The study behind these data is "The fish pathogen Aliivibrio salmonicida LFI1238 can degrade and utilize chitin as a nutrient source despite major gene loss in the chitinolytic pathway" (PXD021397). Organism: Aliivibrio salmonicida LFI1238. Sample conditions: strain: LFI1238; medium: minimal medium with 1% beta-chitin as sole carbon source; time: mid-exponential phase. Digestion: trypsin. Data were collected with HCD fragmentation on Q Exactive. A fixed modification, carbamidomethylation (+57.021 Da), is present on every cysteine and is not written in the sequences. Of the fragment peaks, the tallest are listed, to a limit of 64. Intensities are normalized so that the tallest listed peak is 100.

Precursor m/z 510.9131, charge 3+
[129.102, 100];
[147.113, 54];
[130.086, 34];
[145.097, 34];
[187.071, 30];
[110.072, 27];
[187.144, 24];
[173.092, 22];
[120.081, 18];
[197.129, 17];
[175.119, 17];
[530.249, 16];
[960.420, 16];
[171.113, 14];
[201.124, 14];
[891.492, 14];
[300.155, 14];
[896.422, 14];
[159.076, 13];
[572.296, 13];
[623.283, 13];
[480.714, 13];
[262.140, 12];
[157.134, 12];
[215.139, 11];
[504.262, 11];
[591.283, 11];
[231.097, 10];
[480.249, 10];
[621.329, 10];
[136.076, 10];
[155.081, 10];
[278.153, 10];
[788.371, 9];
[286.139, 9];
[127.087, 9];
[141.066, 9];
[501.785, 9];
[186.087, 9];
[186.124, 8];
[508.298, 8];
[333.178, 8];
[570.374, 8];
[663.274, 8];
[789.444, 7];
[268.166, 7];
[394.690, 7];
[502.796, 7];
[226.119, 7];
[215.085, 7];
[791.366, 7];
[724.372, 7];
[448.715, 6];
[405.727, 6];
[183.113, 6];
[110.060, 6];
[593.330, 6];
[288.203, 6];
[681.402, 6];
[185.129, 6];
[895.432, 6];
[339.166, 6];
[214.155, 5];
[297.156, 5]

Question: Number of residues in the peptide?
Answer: A total of 14 residues.

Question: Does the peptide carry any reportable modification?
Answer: Yes - deamidation on N8 and oxidation on M12.

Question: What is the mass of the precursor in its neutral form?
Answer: Subtract 1.00728 from the m/z and multiply the result by 3: 1529.717 Da.

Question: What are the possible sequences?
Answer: {"ATIGEVGN[Deamidated]SEHM[Oxidation]LR": "98%"}

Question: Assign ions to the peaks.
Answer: 110.072: imm. H | 145.097: a2 | 155.081: b2-H2O | 173.092: b2 | 175.119: y1 | 268.166: b3-H2O | 286.139: internal GEV | 288.203: y2 | 300.155: internal IGE | 394.690: y6++ | 448.715: y8-CH4SO++ | 480.714: y8++ | 508.298: y4-CH4SO | 530.249: y9++ | 572.296: y4 | 591.283: y11-CH4SO++ | 623.283: y11++ | 724.372: y6-CH4SO | 788.371: y6 | 896.422: y8-CH4SO | 960.420: y8

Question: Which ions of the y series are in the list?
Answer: y1, y2, y4, y6, y8, y9 and y11.